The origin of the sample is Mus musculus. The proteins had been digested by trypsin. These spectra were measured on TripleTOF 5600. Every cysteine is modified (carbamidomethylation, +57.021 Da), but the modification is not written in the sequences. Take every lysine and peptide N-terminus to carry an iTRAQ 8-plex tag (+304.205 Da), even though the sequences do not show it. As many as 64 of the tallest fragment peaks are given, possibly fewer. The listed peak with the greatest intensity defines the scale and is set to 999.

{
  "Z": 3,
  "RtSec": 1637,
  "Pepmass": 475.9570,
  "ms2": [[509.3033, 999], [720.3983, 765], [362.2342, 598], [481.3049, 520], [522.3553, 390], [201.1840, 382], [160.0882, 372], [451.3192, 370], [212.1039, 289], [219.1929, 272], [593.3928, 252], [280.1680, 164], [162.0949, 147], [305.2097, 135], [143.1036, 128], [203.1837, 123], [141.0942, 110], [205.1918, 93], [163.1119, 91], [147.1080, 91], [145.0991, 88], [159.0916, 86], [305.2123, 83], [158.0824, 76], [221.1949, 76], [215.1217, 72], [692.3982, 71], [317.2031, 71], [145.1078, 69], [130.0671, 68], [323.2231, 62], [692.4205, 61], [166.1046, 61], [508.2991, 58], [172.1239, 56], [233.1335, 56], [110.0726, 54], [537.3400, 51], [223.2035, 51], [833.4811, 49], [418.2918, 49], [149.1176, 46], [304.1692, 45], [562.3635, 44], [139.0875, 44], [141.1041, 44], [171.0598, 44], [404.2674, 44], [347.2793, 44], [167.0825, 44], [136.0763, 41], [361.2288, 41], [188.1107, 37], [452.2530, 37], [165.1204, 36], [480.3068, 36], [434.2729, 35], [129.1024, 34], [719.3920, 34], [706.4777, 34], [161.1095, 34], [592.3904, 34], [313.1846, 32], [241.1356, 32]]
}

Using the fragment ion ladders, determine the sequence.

The precursor ion at m/z 475.9570 carries charge 3+, so its neutral mass is 1424.849 Da.

y series read C-terminus first; origin at water plus a proton (19.018):
y1 451.3192: +432.3014 = K(+304.21)
y2 522.3553: +71.0361 = A
y3 593.3928: +71.0375 = A
y4 706.4777: +113.0849 = L/I
Gap from the last y ion to MH+: 719.38 = unidentified residues

b series, reading in from the N-terminus, initial value a proton (1.007):
b1 362.2342: +361.2269 = G with the terminal +304.21
b2 509.3033: +147.0691 = F
b4 720.3983: +211.0950 = maybe N + P; order not shown
b5 833.4811: +113.0828 = L/I
From the final b ion to the whole peptide (MH+ minus water): 574.36 = unidentified residues

From these steps alone: GF<gap 211.0950>LAAK. L is written for L/I.

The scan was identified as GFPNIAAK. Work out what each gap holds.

- PN: calculated 211.096, observed 211.0950
Total: 1424.860 Da calculated, 1424.849 Da from the precursor.

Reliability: very strong
Peak annotations:
- 451.3192: y1+
- 522.3553: y2+
- 593.3928: y3+
- 706.4777: y4+
- 362.2342: b1+
- 509.3033: b2+
- 720.3983: b4+
- 833.4811: b5+
- 481.3049: a2+
- 212.1039: internal PN
- 305.2123: whole tag